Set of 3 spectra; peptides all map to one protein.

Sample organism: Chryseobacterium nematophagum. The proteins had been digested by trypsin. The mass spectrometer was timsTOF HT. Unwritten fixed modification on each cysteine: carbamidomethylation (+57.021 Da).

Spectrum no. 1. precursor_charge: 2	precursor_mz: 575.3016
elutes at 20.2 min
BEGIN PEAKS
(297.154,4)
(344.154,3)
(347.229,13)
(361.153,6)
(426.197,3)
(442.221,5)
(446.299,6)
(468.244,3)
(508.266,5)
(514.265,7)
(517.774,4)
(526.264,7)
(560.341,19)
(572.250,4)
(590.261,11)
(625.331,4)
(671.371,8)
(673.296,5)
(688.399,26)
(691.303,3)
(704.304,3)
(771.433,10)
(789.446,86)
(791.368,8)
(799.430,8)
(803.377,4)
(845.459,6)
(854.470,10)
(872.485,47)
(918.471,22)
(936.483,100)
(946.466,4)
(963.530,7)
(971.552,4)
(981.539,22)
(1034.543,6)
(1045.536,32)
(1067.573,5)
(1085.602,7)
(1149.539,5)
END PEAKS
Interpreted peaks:
- 297.154: b3-64
- 344.154: internal TQN
- 347.229: y3
- 361.153: b3
- 446.299: y4
- 526.264: b5-64
- 560.341: y5
- 572.250: b5-18
- 590.261: b5
- 671.371: y6-17
- 688.399: y6
- 704.304: b6
- 771.433: y7-18
- 789.446: y7
- 803.377: b7
- 872.485: y8-64
- 918.471: y8-18
- 936.483: y8
- 971.552: y9-64
Possible sequences: {"NVM[Oxidation]TQNVTVK": "99%"}

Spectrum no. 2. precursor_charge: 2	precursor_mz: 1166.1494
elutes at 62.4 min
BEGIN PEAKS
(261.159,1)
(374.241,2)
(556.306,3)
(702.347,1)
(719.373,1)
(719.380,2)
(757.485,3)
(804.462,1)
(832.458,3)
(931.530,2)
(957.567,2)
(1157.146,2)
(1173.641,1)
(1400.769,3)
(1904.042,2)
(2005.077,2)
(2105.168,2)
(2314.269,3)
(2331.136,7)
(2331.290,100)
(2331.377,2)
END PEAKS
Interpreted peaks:
- 261.159: y2
- 374.241: y3
- 556.306: b6
- 702.347: b7-17
- 719.373: b7
- 757.485: y7
- 804.462: a8
- 832.458: b8
- 931.530: b9
- 957.567: y9
- 1157.146: precursor-18^2
- 1173.641: y11
- 1400.769: y13
- 1904.042: y18
- 2005.077: y19
- 2331.290: precursor
Possible sequences: {"NLVTGAYLVNITDEAGKVVLNK": "99%"}

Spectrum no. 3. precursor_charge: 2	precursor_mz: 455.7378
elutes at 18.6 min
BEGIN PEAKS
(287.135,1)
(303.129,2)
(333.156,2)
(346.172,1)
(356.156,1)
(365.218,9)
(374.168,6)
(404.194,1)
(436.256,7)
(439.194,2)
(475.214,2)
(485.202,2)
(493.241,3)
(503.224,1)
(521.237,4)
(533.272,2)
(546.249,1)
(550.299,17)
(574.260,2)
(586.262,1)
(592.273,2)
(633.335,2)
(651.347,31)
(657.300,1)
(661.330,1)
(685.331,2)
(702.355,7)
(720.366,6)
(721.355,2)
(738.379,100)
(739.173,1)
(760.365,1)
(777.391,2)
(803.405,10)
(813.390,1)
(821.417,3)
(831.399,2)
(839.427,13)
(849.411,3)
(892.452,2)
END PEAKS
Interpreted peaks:
- 287.135: internal TNA
- 303.129: internal STN
- 333.156: internal NAF
- 365.218: y3
- 374.168: internal STNA
- 404.194: internal NAFA
- 436.256: y4
- 475.214: b5
- 533.272: y5-17
- 546.249: b6
- 550.299: y5
- 633.335: y6-18
- 651.347: y6
- 720.366: y7-18
- 721.355: y7-17
- 738.379: y7
- 821.417: y8-18
- 839.427: y8
Possible sequences: {"ATSTNAFAK": "99%"}

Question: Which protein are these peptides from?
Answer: T9SS C-terminal target domain-containing protein (D1632_00030, A0A3M7LGI3).

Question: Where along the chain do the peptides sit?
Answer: ATSTNAFAK (295-303), NVMTQNVTVK (340-349), NLVTGAYLVNITDEAGKVVLNK (361-382).

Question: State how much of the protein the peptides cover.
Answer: 41/388 residues (11%).